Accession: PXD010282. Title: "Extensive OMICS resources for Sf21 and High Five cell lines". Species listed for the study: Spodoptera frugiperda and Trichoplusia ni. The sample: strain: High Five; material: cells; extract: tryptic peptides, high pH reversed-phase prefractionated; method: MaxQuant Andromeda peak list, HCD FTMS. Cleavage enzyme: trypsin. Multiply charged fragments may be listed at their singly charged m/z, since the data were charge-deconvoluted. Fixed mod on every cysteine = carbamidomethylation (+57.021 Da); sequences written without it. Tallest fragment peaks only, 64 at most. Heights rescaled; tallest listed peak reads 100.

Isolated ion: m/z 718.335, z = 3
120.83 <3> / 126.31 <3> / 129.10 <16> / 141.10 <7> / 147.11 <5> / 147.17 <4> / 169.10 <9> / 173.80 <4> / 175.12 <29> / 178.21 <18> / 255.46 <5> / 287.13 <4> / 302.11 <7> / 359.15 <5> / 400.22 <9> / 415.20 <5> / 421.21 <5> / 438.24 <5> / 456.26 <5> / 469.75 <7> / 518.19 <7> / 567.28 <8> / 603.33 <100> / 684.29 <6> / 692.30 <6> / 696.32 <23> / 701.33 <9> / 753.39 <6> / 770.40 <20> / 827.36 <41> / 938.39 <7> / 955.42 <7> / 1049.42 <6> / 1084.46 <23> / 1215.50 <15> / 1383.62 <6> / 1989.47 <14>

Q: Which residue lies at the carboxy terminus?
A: It is lysine (K).

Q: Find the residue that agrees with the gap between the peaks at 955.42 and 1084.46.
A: Observed 129.04, residue mass 129.04, matched to glutamate (E).

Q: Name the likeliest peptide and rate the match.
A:
* KTDKEPAPAMEQMEEQYK (prob. 0.99)

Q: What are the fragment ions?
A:
129.10 y1-H2O
147.11 y1
421.21 y3-NH3
438.24 y3
469.75 b9++
518.19 internal-EQME
567.28 y4
692.30 y11++
696.32 y5
753.39 b7-NH3
770.40 b7
827.36 y6
938.39 y7-NH3
955.42 y7
1084.46 y8
1215.50 y9